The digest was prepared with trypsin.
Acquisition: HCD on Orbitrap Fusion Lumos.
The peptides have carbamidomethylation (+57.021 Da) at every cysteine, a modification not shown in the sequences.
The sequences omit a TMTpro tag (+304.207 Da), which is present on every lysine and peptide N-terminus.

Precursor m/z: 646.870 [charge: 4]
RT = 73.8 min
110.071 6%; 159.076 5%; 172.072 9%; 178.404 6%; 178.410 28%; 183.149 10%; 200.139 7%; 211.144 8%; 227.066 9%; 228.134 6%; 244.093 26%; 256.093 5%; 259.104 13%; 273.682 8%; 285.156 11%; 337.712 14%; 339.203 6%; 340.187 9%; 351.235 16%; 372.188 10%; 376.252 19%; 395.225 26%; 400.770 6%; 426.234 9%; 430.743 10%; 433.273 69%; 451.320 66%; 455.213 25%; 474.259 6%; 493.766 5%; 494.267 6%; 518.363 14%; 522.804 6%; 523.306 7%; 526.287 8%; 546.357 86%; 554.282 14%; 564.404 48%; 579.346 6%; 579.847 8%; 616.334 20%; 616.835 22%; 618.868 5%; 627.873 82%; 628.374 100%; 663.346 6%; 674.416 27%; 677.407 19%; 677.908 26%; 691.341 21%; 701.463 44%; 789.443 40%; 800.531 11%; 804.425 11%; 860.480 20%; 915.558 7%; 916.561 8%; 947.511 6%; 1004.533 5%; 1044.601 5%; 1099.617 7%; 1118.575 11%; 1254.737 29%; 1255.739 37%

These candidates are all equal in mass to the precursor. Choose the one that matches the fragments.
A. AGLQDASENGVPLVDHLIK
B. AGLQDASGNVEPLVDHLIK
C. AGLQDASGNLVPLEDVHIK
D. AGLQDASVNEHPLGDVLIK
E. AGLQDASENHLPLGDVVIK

AGLQDASGNLVPLEDVHIK, option C. Series b and y, matched ions: 9 for A, 11 for B, 22 for C, 9 for D and 9 for E.

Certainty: 99%
Assigned peaks:
628.374,y8++ 13C
546.357,b3+
627.873,y8++
433.273,b2+
451.320,y1+
564.404,y2+
701.463,y3+
789.443,b5+
1255.739,y8+ 13C
1254.737,y8+
674.416,b4+
244.093,internal QD
677.908,y9++ 13C
455.213,internal PLED
691.341,internal PLEDVH
860.480,b6+
677.407,y9++
376.252,b1+
351.235,y3++
518.363,a3+
554.282,internal PLEDV
259.104,internal SGN
285.156,internal GNL
1118.575,b9+
800.531,y4+
183.149,internal PL-CO
372.188,internal SGNL
340.187,internal PLE
172.072,internal GN
211.144,internal PL
579.847,y7++ 13C
916.561,y5+ 13C
915.558,y5+
523.306,y6++ 13C
200.139,internal NL-CO
400.770,y4++
522.804,y6++
947.511,b7+
110.071,H immonium
228.134,internal NL
579.346,y7++
1004.533,b8+
618.868,y8-H2O++
1044.601,y6+
159.076,internal AS